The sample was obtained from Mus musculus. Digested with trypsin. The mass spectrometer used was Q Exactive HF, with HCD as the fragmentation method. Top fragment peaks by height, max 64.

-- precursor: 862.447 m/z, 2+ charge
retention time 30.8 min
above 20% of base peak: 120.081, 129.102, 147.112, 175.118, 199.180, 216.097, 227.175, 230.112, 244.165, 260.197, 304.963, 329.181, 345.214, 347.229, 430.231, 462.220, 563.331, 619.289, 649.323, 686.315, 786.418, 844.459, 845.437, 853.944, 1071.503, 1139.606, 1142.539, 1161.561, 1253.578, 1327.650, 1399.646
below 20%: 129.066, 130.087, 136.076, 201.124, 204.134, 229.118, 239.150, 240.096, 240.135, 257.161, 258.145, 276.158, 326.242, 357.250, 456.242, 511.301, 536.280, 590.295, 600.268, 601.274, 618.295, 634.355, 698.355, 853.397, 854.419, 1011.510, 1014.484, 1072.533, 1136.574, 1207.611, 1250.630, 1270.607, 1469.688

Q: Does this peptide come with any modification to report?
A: Negative.

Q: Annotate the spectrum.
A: 147.112 (y1 +K), 260.197 (y2 +L), 511.301 (y4 +NH), 1011.510 (y8), 1139.606 (y9 +K), 216.097 (b2 +SQ), 329.181 (b3 +L), 1327.650 (b11), 129.102 (y1-H2O), 130.087 (y1-NH3), 1250.630 (y10-NH3), 853.944 (precursor-NH3++)

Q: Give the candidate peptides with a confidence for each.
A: SQLQQKEEEINHLK (high, 99%)

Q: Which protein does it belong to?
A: Thyroid hormone receptor interactor 11 (Trip11, B2RY51), residues 98 to 111.

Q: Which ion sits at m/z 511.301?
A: Ion y4 is the peak at m/z 511.301: the last 4 residues (NHLK), charge 1+.